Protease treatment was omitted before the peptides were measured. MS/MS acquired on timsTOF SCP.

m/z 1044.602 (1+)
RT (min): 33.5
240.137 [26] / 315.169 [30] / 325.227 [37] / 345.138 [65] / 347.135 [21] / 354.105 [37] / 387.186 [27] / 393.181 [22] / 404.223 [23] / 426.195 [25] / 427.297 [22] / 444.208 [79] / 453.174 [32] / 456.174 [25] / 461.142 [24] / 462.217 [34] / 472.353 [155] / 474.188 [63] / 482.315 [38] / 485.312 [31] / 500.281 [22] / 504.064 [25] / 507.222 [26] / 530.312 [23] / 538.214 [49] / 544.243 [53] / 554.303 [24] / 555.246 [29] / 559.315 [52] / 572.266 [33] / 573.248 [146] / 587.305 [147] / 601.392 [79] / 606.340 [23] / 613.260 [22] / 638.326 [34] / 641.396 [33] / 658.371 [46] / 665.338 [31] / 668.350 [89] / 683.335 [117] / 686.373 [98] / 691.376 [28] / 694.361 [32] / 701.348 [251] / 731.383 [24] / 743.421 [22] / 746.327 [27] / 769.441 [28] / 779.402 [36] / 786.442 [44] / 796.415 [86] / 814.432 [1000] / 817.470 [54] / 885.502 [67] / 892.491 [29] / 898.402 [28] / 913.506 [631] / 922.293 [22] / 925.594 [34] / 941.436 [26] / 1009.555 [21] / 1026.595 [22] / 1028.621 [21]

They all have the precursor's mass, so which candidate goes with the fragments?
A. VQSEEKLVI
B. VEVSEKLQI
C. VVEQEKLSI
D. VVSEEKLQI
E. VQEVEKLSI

A; VQSEEKLVI.

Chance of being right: 0.99
Peak identities: b3 at 315.17, int(QSE) at 345.14, int(EEK) at 387.19, b4-H2O at 426.20, b4 at 444.21, y4 at 472.35, int(QSEE) at 474.19, b5-H2O at 555.25, b5 at 573.25, y5 at 601.39, b6-H2O at 683.34, b6 at 701.35, a7 at 786.44, b7-H2O at 796.42, b7 at 814.43, y7 at 817.47, a8 at 885.50, b8 at 913.51, p-H2O at 1026.60